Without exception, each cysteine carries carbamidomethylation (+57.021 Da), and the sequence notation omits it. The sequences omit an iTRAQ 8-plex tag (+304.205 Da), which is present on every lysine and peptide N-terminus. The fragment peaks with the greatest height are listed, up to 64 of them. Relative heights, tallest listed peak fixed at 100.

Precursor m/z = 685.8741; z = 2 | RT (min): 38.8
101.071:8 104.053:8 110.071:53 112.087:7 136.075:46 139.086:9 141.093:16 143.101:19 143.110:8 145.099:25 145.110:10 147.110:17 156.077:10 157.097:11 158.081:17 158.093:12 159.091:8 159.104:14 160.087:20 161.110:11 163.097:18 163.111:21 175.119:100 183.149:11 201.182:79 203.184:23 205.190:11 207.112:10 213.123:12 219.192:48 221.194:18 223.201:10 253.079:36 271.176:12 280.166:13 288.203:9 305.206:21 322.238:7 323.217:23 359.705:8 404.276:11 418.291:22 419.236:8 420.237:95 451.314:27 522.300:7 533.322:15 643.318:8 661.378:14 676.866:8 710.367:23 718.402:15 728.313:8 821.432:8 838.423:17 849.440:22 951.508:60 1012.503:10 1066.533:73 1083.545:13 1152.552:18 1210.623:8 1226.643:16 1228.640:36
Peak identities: 101.071 immonium Q; 104.053 immonium M; 112.087 immonium R-NH3; 136.075 immonium Y; 158.093 y1-NH3; 175.119 y1; 271.176 y2-NH3; 288.203 y2; 420.237 b1; 522.300 y4; 533.322 b2; 661.378 b3; 676.866 p-H2O++; 710.367 y6; 718.402 b4; 838.423 y7; 849.440 b5; 951.508 y8; 1012.503 b6; 1083.545 b7
Best candidate: DLQGMYAIR (prob. 0.99)
Mods: only the fixed ones; Chemical formula: C53[13C]7H99N16[15N]O17S; Calculated monoisotopic mass: 1369.7331 Da; Error: +0.4 ppm; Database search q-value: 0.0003

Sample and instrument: Taxonomy: Penaeus vannamei. Digestion of the proteins employed trypsin. Measurements were performed with Q Exactive HF as the instrument.